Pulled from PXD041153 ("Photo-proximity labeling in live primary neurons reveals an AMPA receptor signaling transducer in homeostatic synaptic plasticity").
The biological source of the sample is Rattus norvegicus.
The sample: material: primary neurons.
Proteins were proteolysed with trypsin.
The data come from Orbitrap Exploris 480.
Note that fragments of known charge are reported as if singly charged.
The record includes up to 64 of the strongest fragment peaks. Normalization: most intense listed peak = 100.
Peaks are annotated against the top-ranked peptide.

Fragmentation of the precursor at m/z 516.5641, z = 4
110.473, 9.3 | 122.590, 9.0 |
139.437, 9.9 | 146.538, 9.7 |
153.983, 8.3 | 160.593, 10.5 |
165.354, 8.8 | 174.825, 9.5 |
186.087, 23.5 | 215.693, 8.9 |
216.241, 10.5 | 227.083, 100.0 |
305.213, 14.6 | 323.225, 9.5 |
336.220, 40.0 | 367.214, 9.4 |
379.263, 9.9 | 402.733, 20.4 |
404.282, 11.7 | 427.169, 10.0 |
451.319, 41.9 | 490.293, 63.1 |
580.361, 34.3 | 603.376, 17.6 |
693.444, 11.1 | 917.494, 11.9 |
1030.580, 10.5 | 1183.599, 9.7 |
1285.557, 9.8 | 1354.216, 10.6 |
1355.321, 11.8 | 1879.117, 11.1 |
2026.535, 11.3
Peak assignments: b2+ = 490.293, y1+ = 451.319, y2+ = 580.361, b3+ = 603.376, intact tag = 305.213, b6+ = 917.494, y3+ = 693.444, b7+ = 1030.580
Assignment: [+304.2071]-GQLEANLLQVLEK[+304.2071]
Probability correct: 99%
Modifications: a TMTpro tag on the N-terminus and a TMTpro tag on K13; Molecular formula: C80[13C]14H161N19[15N]4O27; Theoretical neutral mass: 2062.2283 Da; Precursor mass error: -0.5 ppm; Explained intensity: 34%; Backbone bonds with an ion: 7 of 12; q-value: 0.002; Observed mass: 2062.227 Da; Stretches of unproven order: G1-Q2, E4-N6, L8-V10